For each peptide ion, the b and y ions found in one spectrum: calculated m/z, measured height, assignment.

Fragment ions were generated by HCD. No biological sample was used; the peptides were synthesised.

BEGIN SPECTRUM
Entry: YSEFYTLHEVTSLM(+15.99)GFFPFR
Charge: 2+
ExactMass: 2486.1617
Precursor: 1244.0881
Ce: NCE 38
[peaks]
(175.12 5917) <y1>
(251.10 6650) <b2>
(322.19 1050) <y2>
(380.15 9770) <b3>
(419.24 9999) <y3>
(527.21 4333) <b4>
(566.31 4838) <y4>
(690.28 390) <b5>
(770.40 7538) <y6>
(792.39 1083) <y13++>
(859.39 587) <b14++>
(904.41 635) <b7>
(917.43 1105) <y7>
(1041.47 3484) <b8>
(1117.55 1390) <y9>
(1170.51 3488) <b9>
(1218.60 1589) <y10>
(1269.58 1175) <b10>
(1317.67 2153) <y11>
(1446.71 1147) <y12>
END SPECTRUM

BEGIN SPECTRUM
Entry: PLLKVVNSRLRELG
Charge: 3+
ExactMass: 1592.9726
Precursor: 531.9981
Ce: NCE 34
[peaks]
(189.12 222) <y2>
(211.14 2333) <b2>
(324.23 228) <b3>
(472.77 148) <y8++>
(522.30 522) <y9++>
(571.84 2434) <y10++>
(587.35 173) <y5>
(635.88 5644) <y11++>
(692.43 9999) <y12++>
(748.97 4531) <y13++>
END SPECTRUM

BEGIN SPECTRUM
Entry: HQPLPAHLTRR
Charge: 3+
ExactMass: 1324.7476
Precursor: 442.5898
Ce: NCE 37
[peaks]
(166.11 244) <y2++>
(175.12 6171) <y1>
(238.63 134) <b4++>
(266.12 3613) <b2>
(331.22 183) <y2>
(341.71 1251) <y5++>
(377.23 601) <y6++>
(425.75 9999) <y7++>
(432.27 848) <y3>
(476.26 558) <b4>
(482.30 1726) <y8++>
(530.82 5673) <y9++>
(545.35 840) <y4>
(594.85 389) <y10++>
(644.35 276) <b6>
(682.41 398) <y5>
(753.45 301) <y6>
(850.50 1753) <y7>
(963.58 157) <y8>
END SPECTRUM

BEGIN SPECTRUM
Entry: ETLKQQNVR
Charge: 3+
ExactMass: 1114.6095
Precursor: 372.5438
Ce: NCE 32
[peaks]
(175.12 9999) <y1>
(274.19 6367) <y2>
(386.72 4633) <y6++>
(388.23 7031) <y3>
(443.27 815) <y7++>
(516.29 5107) <y4>
(644.35 9730) <y5>
(772.44 1706) <y6>
END SPECTRUM

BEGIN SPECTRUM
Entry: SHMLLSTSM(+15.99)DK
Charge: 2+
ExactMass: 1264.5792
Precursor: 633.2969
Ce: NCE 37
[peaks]
(147.11 562) <y1>
(225.10 9999) <b2>
(262.14 844) <y2>
(356.14 5014) <b3>
(409.18 541) <y3>
(469.22 1087) <b4>
(496.21 657) <y4>
(582.31 316) <b5>
(589.78 55) <y10++>
(597.25 485) <y5>
(669.34 132) <b6>
(684.29 998) <y6>
(797.37 663) <y7>
(910.46 627) <y8>
(1041.50 590) <y9>
END SPECTRUM

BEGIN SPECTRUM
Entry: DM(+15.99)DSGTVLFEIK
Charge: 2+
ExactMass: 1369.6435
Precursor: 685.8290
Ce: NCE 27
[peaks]
(147.11 2180) <y1>
(260.20 3379) <y2>
(263.07 8319) <b2>
(378.10 3955) <b3>
(389.24 2593) <y3>
(465.13 2135) <b4>
(522.15 427) <b5>
(536.31 4553) <y4>
(623.20 676) <b6>
(628.32 532) <y11++>
(649.39 5039) <y5>
(722.27 608) <b7>
(748.46 2644) <y6>
(835.35 583) <b8>
(849.51 1603) <y7>
(906.53 5844) <y8>
(982.42 256) <b9>
(993.56 4646) <y9>
(1108.59 9999) <y10>
(1111.46 304) <b10>
(1224.55 136) <b11>
END SPECTRUM

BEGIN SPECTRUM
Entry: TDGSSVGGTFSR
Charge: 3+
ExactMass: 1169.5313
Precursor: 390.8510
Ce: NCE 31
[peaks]
(175.12 9999) <y1>
(217.08 7865) <b2>
(262.15 5395) <y2>
(274.10 1975) <b3>
(409.22 3906) <y3>
(448.17 1057) <b5>
(449.22 1824) <y9++>
(510.27 1478) <y4>
(624.31 3811) <y6>
END SPECTRUM

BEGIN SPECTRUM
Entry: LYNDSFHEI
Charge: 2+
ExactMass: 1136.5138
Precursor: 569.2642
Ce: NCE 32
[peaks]
(132.10 372) <y1>
(277.15 2761) <b2>
(391.20 303) <b3>
(398.20 6918) <y3>
(545.27 1534) <y4>
(632.30 2398) <y5>
(747.33 2824) <y6>
(861.37 9999) <y7>
(1006.43 655) <b8>
(1024.44 4455) <y8>
END SPECTRUM

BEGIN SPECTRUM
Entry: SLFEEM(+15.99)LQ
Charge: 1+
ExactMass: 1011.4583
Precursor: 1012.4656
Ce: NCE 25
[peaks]
(147.08 1588) <y1>
(201.12 493) <b2>
(260.16 2534) <y2>
(348.19 1122) <b3>
(407.20 8207) <y3>
(477.23 1857) <b4>
(536.24 3122) <y4>
(606.28 4912) <b5>
(665.28 1883) <y5>
(753.31 9999) <b6>
(812.35 3725) <y6>
(866.40 7470) <b7>
(925.43 105) <y7>
END SPECTRUM

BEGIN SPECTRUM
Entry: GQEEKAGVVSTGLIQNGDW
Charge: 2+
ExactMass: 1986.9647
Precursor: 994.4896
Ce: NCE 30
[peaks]
(186.09 5268) <b2>
(205.10 7597) <y1>
(315.13 3125) <b3>
(320.12 5170) <y2>
(377.15 1398) <y3>
(444.17 3498) <b4>
(491.19 4953) <y4>
(572.27 3000) <b5>
(619.25 9999) <y5>
(628.83 911) <b13++>
(643.30 6567) <b6>
(685.37 913) <b14++>
(700.33 2988) <b7>
(732.33 3227) <y6>
(799.39 9276) <b8>
(834.93 757) <b17++>
(898.46 9901) <b9>
(902.44 1080) <y8>
(985.49 3276) <b10>
(1003.48 1103) <y9>
(1086.54 1709) <b11>
(1090.52 1784) <y10>
(1143.56 2849) <b12>
(1189.58 582) <y11>
(1256.65 5512) <b13>
(1369.73 5248) <b14>
(1497.79 1930) <b15>
(1544.81 456) <y15>
END SPECTRUM